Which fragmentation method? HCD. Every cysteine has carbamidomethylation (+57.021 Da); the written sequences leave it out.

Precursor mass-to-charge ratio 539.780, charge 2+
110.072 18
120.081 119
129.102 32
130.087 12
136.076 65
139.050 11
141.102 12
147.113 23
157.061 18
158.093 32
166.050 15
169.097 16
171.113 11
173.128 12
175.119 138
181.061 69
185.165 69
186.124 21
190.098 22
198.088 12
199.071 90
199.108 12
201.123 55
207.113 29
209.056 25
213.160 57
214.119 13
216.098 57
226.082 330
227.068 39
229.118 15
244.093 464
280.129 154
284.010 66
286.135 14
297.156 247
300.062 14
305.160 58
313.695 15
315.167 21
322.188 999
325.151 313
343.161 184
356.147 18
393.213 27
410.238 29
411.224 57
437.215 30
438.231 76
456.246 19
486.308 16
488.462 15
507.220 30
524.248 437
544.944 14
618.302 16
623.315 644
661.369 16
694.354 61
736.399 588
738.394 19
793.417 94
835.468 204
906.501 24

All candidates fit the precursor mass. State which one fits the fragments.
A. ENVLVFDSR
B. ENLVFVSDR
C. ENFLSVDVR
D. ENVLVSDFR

D

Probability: 99%
Marked peaks:
120.081 immonium F
158.093 y1-NH3
175.119 y1
185.165 internal VL-CO
186.124 internal NV-CO
213.160 internal VL
214.119 internal NV
216.098 a2
226.082 b2-H2O
227.068 b2-NH3
244.093 b2
305.160 y2-NH3
315.167 a3
322.188 y2
325.151 b3-H2O
343.161 b3
437.215 y3
438.231 b4-H2O
456.246 b4
507.220 y4-NH3
524.248 y4
623.315 y5
736.399 y6
835.468 y7